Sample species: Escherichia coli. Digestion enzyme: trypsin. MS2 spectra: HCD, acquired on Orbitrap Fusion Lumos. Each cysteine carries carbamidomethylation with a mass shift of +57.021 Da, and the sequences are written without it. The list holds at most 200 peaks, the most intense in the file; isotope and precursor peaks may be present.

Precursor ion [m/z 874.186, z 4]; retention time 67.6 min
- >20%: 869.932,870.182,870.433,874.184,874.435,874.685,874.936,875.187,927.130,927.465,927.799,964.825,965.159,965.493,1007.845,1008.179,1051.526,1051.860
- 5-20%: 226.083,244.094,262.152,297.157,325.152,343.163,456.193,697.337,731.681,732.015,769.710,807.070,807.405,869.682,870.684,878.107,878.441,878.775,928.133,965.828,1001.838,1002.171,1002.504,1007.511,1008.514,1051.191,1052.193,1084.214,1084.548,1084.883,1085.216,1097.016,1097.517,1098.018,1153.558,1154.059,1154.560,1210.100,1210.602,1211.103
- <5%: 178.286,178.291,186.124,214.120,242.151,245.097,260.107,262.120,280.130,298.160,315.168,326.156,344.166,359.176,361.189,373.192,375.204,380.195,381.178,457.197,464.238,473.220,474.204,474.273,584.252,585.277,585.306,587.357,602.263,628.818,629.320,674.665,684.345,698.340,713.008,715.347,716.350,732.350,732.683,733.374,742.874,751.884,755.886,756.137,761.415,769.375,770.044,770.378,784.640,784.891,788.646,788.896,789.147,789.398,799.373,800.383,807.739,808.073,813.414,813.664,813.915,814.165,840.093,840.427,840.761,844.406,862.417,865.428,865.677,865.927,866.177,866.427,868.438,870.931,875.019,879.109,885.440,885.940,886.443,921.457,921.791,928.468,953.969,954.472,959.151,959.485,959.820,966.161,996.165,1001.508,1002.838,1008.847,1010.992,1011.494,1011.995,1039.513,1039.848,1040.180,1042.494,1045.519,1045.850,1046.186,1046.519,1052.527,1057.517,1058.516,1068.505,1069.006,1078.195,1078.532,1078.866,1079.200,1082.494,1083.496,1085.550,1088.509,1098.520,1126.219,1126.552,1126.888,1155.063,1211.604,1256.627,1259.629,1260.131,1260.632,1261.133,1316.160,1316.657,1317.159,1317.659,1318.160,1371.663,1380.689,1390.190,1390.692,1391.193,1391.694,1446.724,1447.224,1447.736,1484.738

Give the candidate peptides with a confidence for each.
1. ENVMQLFNVLLGDNHGLDIDTLDKDVAHDSR - near certain

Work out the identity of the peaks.
262.15 y2+, 585.28 y5+, 684.35 y6+, 799.37 y7+, 464.24 y8++, 1042.49 y9+, 1256.63 y11+, 628.82 y11++, 1371.66 y12+, 1484.74 y13+, 742.87 y13++, 885.44 y16++, 953.97 y17++, 1010.99 y18++, 1068.51 y19++, 1097.02 y20++, 731.68 y20+++, 1153.56 y21++, 769.38 y21+++, 1210.10 y22++, 807.07 y22+++, 1259.63 y23++, 840.09 y23+++, 1316.66 y24++, 878.11 y24+++, 1390.19 y25++, 927.13 y25+++, 1446.72 y26++, 964.83 y26+++, 1007.51 y27+++, 1051.19 y28+++, 788.65 y28++++, 1084.21 y29+++, 813.41 y29++++, 244.09 b2+, 343.16 b3+, 474.20 b4+, 602.26 b5+, 715.35 b6+, 862.42 b7+, 1078.20 b29+++, 1088.51 y20-NH3++, 226.08 b2-H2O+, 325.15 b3-H2O+, 456.19 b4-H2O+, 584.25 b5-H2O+, 697.34 b6-H2O+, 844.41 b7-H2O+, 1057.52 b9-H2O+, 315.17 a3+, 869.68 precursor-H2O++++, 869.93 precursor-NH3++++, 874.18 precursor++++, 186.12 internal NV-CO, 214.12 internal NV, 242.15 internal QL, 260.11 internal MQ, 262.12 internal FN, 359.18 internal VMQ, 361.19 internal FNV, 373.19 internal MQL, 375.20 internal LFN, 473.22 internal NVMQ, 474.27 internal LFNV, 245.10 b2+ iso1, 326.16 b3-H2O+ iso1, 344.17 b3+ iso1, 457.20 b4-H2O+ iso1, 629.32 y11++ iso1, 698.34 b6-H2O+ iso1, 716.35 b6+ iso1, 732.02 y20+++ iso1, 732.35 y20+++ iso2, 732.68 y20+++ iso3, 769.71 y21+++ iso1, 770.04 y21+++ iso2, 770.38 y21+++ iso3, 788.90 y28++++ iso1, 789.15 y28++++ iso2, 789.40 y28++++ iso3, 800.38 y7+ iso1, 807.41 y22+++ iso1, 807.74 y22+++ iso2, 808.07 y22+++ iso3, 813.66 y29++++ iso1, 813.92 y29++++ iso2, 814.17 y29++++ iso3, 840.43 y23+++ iso1, 840.76 y23+++ iso2, 870.18 precursor-NH3++++ iso1, 870.43 precursor-NH3++++ iso2, 870.68 precursor-NH3++++ iso3, 874.44 precursor++++ iso1, 874.69 precursor++++ iso2, 874.94 precursor++++ iso3, 878.44 y24+++ iso1, 878.78 y24+++ iso2, 879.11 y24+++ iso3, 885.94 y16++ iso1, 886.44 y16++ iso2, 927.47 y25+++ iso1, 927.80 y25+++ iso2, 928.13 y25+++ iso3, 954.47 y17++ iso1, 965.16 y26+++ iso1, 965.49 y26+++ iso2, 965.83 y26+++ iso3, 1007.85 y27+++ iso1, 1008.18 y27+++ iso2, 1008.51 y27+++ iso3, 1011.49 y18++ iso1, 1012.00 y18++ iso2, 1051.53 y28+++ iso1, 1051.86 y28+++ iso2, 1052.19 y28+++ iso3, 1058.52 b9-H2O+ iso1, 1069.01 y19++ iso1, 1078.53 b29+++ iso1, 1078.87 b29+++ iso2, 1079.20 b29+++ iso3, 1084.55 y29+++ iso1, 1084.88 y29+++ iso2, 1085.22 y29+++ iso3, 1097.52 y20++ iso1, 1098.02 y20++ iso2, 1098.52 y20++ iso3, 1154.06 y21++ iso1, 1154.56 y21++ iso2, 1155.06 y21++ iso3, 1210.60 y22++ iso1, 1211.10 y22++ iso2, 1211.60 y22++ iso3, 1260.13 y23++ iso1, 1260.63 y23++ iso2, 1261.13 y23++ iso3, 1317.16 y24++ iso1, 1317.66 y24++ iso2, 1318.16 y24++ iso3, 1390.69 y25++ iso1, 1391.19 y25++ iso2, 1391.69 y25++ iso3, 1447.22 y26++ iso1, 1447.74 y26++ iso2